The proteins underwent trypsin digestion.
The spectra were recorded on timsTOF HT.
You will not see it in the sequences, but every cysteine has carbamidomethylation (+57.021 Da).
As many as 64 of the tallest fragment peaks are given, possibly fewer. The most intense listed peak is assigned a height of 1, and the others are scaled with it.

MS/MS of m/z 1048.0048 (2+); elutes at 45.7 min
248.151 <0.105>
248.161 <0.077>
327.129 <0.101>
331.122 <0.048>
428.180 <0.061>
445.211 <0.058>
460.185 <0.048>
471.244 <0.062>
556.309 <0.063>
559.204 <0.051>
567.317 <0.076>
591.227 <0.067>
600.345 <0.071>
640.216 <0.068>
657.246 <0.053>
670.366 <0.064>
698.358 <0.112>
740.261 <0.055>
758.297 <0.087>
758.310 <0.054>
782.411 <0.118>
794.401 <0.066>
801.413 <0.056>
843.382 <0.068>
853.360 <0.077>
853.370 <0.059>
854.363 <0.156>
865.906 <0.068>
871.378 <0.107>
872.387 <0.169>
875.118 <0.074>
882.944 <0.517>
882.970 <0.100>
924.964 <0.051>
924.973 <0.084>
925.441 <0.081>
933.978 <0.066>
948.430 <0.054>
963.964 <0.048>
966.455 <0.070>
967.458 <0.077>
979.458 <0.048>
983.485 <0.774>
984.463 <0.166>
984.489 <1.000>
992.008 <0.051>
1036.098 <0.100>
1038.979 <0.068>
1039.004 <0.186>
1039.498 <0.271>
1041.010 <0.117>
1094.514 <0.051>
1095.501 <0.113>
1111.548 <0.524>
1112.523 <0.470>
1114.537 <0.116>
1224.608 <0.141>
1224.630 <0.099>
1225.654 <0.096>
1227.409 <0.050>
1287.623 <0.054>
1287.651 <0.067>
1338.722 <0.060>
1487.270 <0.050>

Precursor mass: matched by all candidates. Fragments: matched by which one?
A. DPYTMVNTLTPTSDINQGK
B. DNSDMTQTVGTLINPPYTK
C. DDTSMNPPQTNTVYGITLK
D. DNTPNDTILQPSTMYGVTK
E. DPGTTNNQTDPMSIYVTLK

Option D.

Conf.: firm, 99%
Fragment assignments:
983.485  y9
1111.548  y10
882.944  y16++
1112.523  b10
1039.498  prec-NH3++
1039.004  prec-H2O++
984.463  b9
854.363  b8-NH3
1095.501  b10-NH3
698.358  y6
871.378  b8
327.129  PND internal
1224.630  y11
758.297  b7
248.161  y2
967.458  b9-H2O M+1
567.317  y5
966.455  b9-H2O
640.216  b6-NH3
843.382  a8
428.180  b4
853.370  b8-H2O
657.246  b6
924.964  y17-NH3++
1094.514  b10-H2O
331.122  b3